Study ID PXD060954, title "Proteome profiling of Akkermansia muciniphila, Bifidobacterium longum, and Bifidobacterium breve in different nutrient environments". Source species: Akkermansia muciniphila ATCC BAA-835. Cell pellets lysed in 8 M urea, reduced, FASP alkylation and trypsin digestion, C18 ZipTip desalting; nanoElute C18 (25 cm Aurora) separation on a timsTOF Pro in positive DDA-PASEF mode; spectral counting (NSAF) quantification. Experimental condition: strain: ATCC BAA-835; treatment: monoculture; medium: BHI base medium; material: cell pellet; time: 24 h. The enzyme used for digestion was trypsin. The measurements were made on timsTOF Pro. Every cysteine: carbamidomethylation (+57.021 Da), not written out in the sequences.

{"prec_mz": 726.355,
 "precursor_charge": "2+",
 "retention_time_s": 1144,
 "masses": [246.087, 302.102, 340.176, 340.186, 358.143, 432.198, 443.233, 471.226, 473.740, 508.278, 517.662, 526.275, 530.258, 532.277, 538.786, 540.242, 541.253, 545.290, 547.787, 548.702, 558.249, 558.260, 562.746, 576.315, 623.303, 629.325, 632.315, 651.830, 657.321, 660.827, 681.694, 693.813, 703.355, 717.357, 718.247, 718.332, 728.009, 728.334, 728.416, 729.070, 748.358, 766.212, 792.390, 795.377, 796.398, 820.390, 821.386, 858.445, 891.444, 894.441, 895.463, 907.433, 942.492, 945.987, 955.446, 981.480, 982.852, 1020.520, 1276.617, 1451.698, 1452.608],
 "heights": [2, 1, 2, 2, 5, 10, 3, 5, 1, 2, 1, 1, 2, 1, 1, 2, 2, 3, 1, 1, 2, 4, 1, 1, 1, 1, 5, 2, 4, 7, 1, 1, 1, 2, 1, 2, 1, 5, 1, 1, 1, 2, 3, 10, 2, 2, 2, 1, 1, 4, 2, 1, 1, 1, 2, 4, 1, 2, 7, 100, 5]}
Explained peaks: y3 +PCR at 432.198, y4 +I at 545.290, y5 +S at 632.315, y6 +Y at 795.377, y7 +V at 894.441, y8 +S at 981.480, y9^2+ +L at 547.787, y11^2+ +PE at 660.827, b3 +MPE at 358.143, b4 +L at 471.226, b5 +S at 558.260, b6 +V at 657.321, b7 +Y at 820.390, b8 +S at 907.433, b9 +I at 1020.520, y9-H2O^2+ at 538.786, y11-H2O^2+ at 651.830, b5-H2O at 540.242, a4 at 443.233, a7 at 792.390, p-H2O^2+ at 717.357, p at 1451.698, int(PEL) at 340.186
Proposed sequence: MPELSVYSIPCR 99%
Molecular formula: C63H102N16O19S2 | Calculated mass: 1450.6949 Da | Cleavages seen: 8 of 11 | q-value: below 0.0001 | Organism: Akkermansia muciniphila | Neutral mass: 1450.695 Da